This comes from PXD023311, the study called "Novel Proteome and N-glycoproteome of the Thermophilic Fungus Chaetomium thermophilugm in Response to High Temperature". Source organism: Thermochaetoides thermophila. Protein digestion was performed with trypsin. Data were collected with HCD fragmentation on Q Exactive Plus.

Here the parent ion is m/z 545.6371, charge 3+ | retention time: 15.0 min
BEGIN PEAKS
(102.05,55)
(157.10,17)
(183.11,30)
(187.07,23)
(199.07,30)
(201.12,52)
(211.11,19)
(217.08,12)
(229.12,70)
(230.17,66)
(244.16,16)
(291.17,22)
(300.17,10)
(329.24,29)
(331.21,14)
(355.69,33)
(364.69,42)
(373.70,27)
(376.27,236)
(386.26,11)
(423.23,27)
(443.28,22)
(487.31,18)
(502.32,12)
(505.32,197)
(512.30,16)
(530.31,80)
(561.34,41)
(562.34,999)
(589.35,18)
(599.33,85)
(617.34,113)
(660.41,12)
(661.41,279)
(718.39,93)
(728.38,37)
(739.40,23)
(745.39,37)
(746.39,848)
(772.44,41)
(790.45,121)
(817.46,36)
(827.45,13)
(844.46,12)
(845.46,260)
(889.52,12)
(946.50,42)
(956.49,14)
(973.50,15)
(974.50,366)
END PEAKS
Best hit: [+229.1629]-VGGSSEVEVGEK[+229.1629] [0.99]
Modified residues: a TMT 6/10/11-plex tag on the N-terminus and a TMT 6/10/11-plex tag on K12 | Monoisotopic mass: 1633.8929 Da | Mass error: -2.1 ppm | Explained intensity: 93% | Cleavages seen: 11 of 11 | From protein: Mitochondrial heat shock protein 60-like protein (CTHT_0006080, G0RYB3) | Order not fixed by the main ion series: none
What each peak is:
BEGIN PEAKS
(102.05,55) immonium E
(157.10,17) internal VG
(183.11,30) ?
(187.07,23) internal GE
(199.07,30) internal SE-H2O
(201.12,52) internal EV-CO
(211.11,19) internal EV-H2O
(217.08,12) internal SE
(229.12,70) internal EV
(230.17,66) tag ion
(244.16,16) y2-H2O++
(291.17,22) ?
(300.17,10) ?
(329.24,29) b1
(331.21,14) y4++
(355.69,33) ?
(364.69,42) ?
(373.70,27) ?
(376.27,236) y1
(386.26,11) b2
(423.23,27) ?
(443.28,22) b3
(487.31,18) y2-H2O
(502.32,12) a4
(505.32,197) y2
(512.30,16) b4-H2O
(530.31,80) b4
(561.34,41) ?
(562.34,999) y3
(589.35,18) a5
(599.33,85) b5-H2O
(617.34,113) b5
(660.41,12) ?
(661.41,279) y4
(718.39,93) a6
(728.38,37) b6-H2O
(739.40,23) ?
(745.39,37) ?
(746.39,848) b6
(772.44,41) y5-H2O
(790.45,121) y5
(817.46,36) a7
(827.45,13) b7-H2O
(844.46,12) ?
(845.46,260) b7
(889.52,12) y6
(946.50,42) a8
(956.49,14) b8-H2O
(973.50,15) ?
(974.50,366) b8
END PEAKS